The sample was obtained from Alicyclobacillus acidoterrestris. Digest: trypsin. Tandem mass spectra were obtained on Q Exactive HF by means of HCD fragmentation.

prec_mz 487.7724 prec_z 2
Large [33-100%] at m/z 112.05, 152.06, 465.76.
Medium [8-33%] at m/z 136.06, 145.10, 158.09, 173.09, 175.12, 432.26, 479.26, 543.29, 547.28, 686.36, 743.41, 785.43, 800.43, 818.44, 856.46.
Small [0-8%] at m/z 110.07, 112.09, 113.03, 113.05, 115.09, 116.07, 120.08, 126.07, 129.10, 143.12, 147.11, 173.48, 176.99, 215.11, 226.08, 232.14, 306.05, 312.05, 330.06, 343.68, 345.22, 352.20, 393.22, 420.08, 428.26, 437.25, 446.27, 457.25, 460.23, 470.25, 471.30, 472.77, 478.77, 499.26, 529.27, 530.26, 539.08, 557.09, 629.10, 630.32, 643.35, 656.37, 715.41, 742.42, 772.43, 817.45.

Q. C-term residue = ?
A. That is arginine (R).

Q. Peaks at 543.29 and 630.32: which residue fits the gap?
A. Gap of 87.03 observed, consistent with residue mass 87.03 for serine (S).

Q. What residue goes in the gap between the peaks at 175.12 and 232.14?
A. The two peaks differ by 57.02; this matches glycine (G), residue mass 57.02.

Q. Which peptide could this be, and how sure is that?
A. TAVRDSLGR
Confidence: confident, 99%
Close rivals: none close

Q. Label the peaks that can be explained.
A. 112.09: imm R-NH3, 145.10: a2, 158.09: y1-NH3, 173.09: b2, 175.12: y1, 215.11: y2-NH3, 232.14: y2, 343.68: y6-NH3^2+, 345.22: y3, 352.20: y6^2+, 393.22: y7-NH3^2+, 428.26: b4, 432.26: y4, 437.25: y8^2+, 478.77: precursor-H2O^2+, 479.26: precursor-NH3^2+, 529.27: y5-H2O, 530.26: y5-NH3, 543.29: b5, 547.28: y5, 630.32: b6, 686.36: y6-NH3, 715.41: a7, 743.41: b7, 772.43: a8, 785.43: y7-NH3, 800.43: b8, 856.46: y8-NH3